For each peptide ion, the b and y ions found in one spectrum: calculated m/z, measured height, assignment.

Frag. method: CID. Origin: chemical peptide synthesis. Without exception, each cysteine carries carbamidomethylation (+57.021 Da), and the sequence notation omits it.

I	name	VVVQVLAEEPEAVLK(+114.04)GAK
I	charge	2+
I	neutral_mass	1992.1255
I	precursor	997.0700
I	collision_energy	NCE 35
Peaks
1718.969  30 b15, 1695.928  10 y15, 1567.869  70 y14, 1476.831  20 b14, 1468.801  310 y13, 1363.747  90 b13, 1355.717  480 y12, 1284.679  470 y11, 1264.678  20 b12, 1155.637  470 y10,
1026.594  1000 y9, 967.546  220 b9, 947.536  20 y17²⁺, 929.541  30 y8, 924.017  40 b17²⁺, 898.002  110 y16²⁺, 888.499  50 b16²⁺, 848.467  30 y15²⁺, 838.503  130 b8, 800.499  70 y7,
784.438  30 y14²⁺, 734.904  10 y13²⁺, 729.462  50 y6, 709.461  90 b7, 638.424  100 b6, 630.393  120 y5, 525.340  100 b5, 517.309  80 y4, 426.271  90 b4, 298.213  10 b3

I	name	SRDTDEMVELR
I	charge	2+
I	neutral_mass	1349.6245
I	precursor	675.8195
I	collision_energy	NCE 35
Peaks
1176.520  140 b10, 1107.499  220 y9, 1063.436  1000 b9, 992.472  170 y8, 934.393  130 b8, 891.424  70 y7, 835.325  80 b7, 776.397  750 y6, 704.285  140 b6, 647.354  290 y5,
632.304  90 y10²⁺, 575.242  830 b5, 554.253  10 y9²⁺, 532.222  20 b9²⁺, 516.314  50 y4, 496.740  20 y8²⁺, 467.700  20 b8²⁺, 460.215  20 b4, 417.246  70 y3, 359.167  130 b3,
288.203  520 y2, 244.140  40 b2

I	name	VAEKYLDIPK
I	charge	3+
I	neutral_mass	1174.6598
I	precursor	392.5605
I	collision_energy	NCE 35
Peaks
819.425  10 b7, 748.424  40 y6, 591.314  10 b5, 585.361  20 y5, 538.803  890 y9²⁺, 515.284  20 b9²⁺, 503.284  1000 y8²⁺, 472.277  140 y4, 466.758  40 b8²⁺, 438.763  50 y7²⁺,
428.250  20 b4, 410.216  40 b7²⁺, 374.716  90 y6²⁺, 357.250  90 y3, 352.703  30 b6²⁺, 293.184  30 y5²⁺, 244.166  50 y2, 171.113  100 b2, 147.113  20 y1

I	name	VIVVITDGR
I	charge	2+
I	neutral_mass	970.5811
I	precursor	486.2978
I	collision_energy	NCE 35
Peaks
759.436  1000 y7, 740.455  30 b7, 660.367  530 y6, 625.428  90 b6, 561.299  540 y5, 524.381  240 b5, 448.215  390 y4, 411.297  310 b4, 380.222  120 y7²⁺, 347.167  160 y3,
312.228  300 b3, 232.140  50 y2, 213.160  380 b2

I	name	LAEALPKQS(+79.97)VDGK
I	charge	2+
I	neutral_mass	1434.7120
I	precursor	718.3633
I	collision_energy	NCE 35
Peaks
1289.614  30 b12, 1232.592  140 b11, 1122.555  50 y10, 1117.565  40 b10, 1051.518  60 y9, 938.434  1000 y8, 851.499  80 b8, 841.382  230 y7, 723.440  10 b7, 661.821  140 y12²⁺,
645.310  20 b12²⁺, 626.303  120 y11²⁺, 616.800  40 b11²⁺, 595.345  30 b6, 585.228  50 y5, 561.781  110 y10²⁺, 526.263  20 y9²⁺, 509.752  10 b9²⁺, 498.292  320 b5, 469.721  60 y8²⁺,
426.253  10 b8²⁺, 421.194  40 y7²⁺, 418.230  70 y4, 385.208  290 b4, 357.147  60 y6²⁺, 319.161  100 y3, 314.171  140 b3, 204.134  40 y2

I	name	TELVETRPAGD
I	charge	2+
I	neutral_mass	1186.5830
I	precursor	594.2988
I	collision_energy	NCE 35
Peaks
997.531  40 b9, 957.500  510 y9, 844.416  480 y8, 829.441  640 b7, 745.348  1000 y7, 673.340  120 b6, 616.305  430 y6, 572.293  250 b5, 543.775  40 y10²⁺, 527.780  190 b10²⁺,
515.257  260 y5, 499.269  60 b9²⁺, 479.254  230 y9²⁺, 463.751  20 b8²⁺, 443.250  440 b4, 415.224  150 b7²⁺, 373.177  20 y7²⁺, 359.156  490 y4, 344.182  530 b3, 262.103  20 y3,
231.098  390 b2

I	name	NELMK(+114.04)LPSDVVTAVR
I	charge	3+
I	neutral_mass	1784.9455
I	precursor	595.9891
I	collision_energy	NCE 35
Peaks
1056.605  20 y10, 943.521  110 y9, 846.468  40 y8, 843.439  230 b6, 836.459  60 y14²⁺, 806.424  40 b14²⁺, 771.937  630 y13²⁺, 759.436  60 y7, 730.355  170 b5, 721.371  40 b12²⁺,
715.395  570 y12²⁺, 670.848  110 b11²⁺, 649.875  410 y11²⁺, 644.409  70 y6, 621.313  110 b10²⁺, 571.779  80 b9²⁺, 545.341  330 y5, 528.806  1000 y10²⁺, 514.266  30 b8²⁺, 488.217  140 b4,
472.264  560 y9²⁺, 470.750  50 b7²⁺, 446.272  280 y4, 422.223  20 b6²⁺, 380.222  20 y7²⁺, 357.177  290 b3, 345.224  90 y3, 322.708  20 y6²⁺, 274.187  40 y2, 273.174  20 y5²⁺,
244.093  170 b2, 175.119  20 y1, 173.116  10 y3²⁺

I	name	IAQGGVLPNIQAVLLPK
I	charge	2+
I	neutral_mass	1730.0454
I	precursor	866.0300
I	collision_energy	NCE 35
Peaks
1487.894  110 b15, 1374.810  60 b14, 1261.726  40 b13, 1205.762  60 y11, 1162.658  30 b12, 1092.678  1000 y10, 1091.621  50 b11, 995.625  20 y9, 963.562  20 b10, 881.582  20 y8,
850.478  20 b9, 809.488  20 y16²⁺, 768.498  50 y7, 736.435  20 b8, 640.439  70 y6, 639.382  180 b7, 569.402  20 y5, 546.842  20 y10²⁺, 526.298  30 b6, 470.334  40 y4,
427.230  20 b5, 357.250  40 y3

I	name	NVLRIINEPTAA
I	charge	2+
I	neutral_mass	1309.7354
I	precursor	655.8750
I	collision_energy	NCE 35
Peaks
1150.658  50 b10, 984.547  40 y9, 952.557  910 b8, 828.446  60 y8, 823.515  270 b7, 715.362  40 y7, 709.472  370 b6, 611.351  1000 b11²⁺, 602.278  590 y6, 598.854  10 y11²⁺,
596.388  90 b5, 575.833  390 b10²⁺, 525.309  80 b9²⁺, 488.235  100 y5, 483.304  90 b4, 476.782  10 b8²⁺, 359.193  430 y4, 262.140  10 y3

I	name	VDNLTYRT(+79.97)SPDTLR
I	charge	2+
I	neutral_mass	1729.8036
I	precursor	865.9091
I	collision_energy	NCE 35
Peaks
1556.699  10 b13, 1342.568  170 b11, 1289.589  20 y10, 1227.541  20 b10, 1188.541  20 y9, 1130.488  30 b9, 1043.456  80 b8, 1025.478  20 y8, 816.375  120 y13²⁺, 778.853  30 b13²⁺,
758.861  1000 y12²⁺, 722.311  10 b12²⁺, 706.341  10 b6, 701.840  80 y11²⁺, 688.362  510 y6, 671.787  20 b11²⁺, 645.298  60 y10²⁺, 614.274  20 b10²⁺, 601.330  200 y5, 594.774  20 y9²⁺,
565.748  20 b9²⁺, 543.277  10 b5, 513.242  10 y8²⁺, 504.278  20 y4, 442.230  30 b4, 435.192  10 y7²⁺, 389.251  350 y3, 329.146  20 b3, 288.203  20 y2

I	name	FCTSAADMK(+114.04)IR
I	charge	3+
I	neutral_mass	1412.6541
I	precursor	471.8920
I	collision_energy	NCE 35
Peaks
884.328  30 b8, 847.445  50 y6, 776.408  140 y5, 753.287  300 b7, 661.381  330 y4, 638.260  120 b6, 633.800  250 y10²⁺, 620.278  100 b10²⁺, 567.223  190 b5, 563.736  110 b9²⁺,
553.785  1000 y9²⁺, 530.341  580 y3, 503.261  140 y8²⁺, 496.186  40 b4, 459.745  350 y7²⁺, 424.226  170 y6²⁺, 409.154  110 b3, 388.708  360 y5²⁺, 331.194  630 y4²⁺, 308.106  230 b2,
288.203  680 y2, 265.674  70 y3²⁺, 175.119  150 y1

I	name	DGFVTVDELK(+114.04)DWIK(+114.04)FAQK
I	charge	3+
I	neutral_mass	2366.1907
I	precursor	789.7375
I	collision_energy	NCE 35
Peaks
1632.790  10 b13, 1519.706  10 b12, 1391.743  20 y9, 1333.627  30 b11, 1218.600  30 b10, 1149.605  60 y8, 1126.589  20 y17²⁺, 1111.050  130 b17²⁺, 1098.078  60 y16²⁺, 1047.021  40 b16²⁺,
1034.578  100 y7, 1024.544  620 y15²⁺, 1011.502  40 b15²⁺, 975.010  1000 y14²⁺, 937.968  40 b14²⁺, 924.486  300 y13²⁺, 874.952  270 y12²⁺, 863.378  40 b8, 848.499  120 y6, 817.438  120 y11²⁺,
816.899  20 b13²⁺, 760.357  100 b12²⁺, 752.917  150 y10²⁺, 735.415  320 y5, 734.336  80 b7, 696.375  200 y9²⁺, 667.317  50 b11²⁺, 619.309  50 b6, 609.804  30 b10²⁺, 575.306  90 y8²⁺,
520.240  70 b5, 517.793  60 y7²⁺, 493.277  160 y4, 424.753  30 y6²⁺, 419.193  120 b4, 368.211  10 y5²⁺, 346.208  40 y3, 320.124  290 b3, 275.171  100 y2, 247.142  10 y4²⁺